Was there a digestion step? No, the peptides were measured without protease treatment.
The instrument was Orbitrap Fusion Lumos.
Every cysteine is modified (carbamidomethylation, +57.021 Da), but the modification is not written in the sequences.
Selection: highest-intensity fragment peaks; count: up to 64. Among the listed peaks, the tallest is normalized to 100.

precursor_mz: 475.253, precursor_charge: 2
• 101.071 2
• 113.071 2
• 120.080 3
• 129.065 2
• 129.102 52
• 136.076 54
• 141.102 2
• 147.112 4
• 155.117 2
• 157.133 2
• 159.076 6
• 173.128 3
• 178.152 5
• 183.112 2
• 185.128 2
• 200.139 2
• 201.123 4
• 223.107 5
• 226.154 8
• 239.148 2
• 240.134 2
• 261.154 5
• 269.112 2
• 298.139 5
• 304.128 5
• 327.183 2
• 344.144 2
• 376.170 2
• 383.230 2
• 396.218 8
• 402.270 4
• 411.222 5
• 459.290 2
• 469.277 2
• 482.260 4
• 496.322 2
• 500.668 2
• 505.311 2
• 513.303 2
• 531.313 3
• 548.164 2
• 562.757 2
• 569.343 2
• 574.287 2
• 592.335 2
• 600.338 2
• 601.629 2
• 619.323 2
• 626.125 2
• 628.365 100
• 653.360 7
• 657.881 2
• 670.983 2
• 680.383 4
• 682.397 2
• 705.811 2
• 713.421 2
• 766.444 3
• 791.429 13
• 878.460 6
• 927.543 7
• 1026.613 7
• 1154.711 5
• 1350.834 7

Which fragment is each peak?
147.112 y1, 402.270 y4, 531.313 y5, 628.365 y6, 791.429 y7, 396.218 y7(2+), 878.460 y8, 159.076 b2, 129.102 y1-18, 200.139 y2-18, 201.123 y2-17, 513.303 y5-18, 304.128 b3-18, 157.133 AL-28 internal, 185.128 AL internal, 298.139 PEA internal, 411.222 PEAL internal, 482.260 PEALA internal, 136.076 immonium Y

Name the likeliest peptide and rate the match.
ASYPEALAK
Certainty: almost certain

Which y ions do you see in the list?
y1, y4, y5, y6, y7 and y8.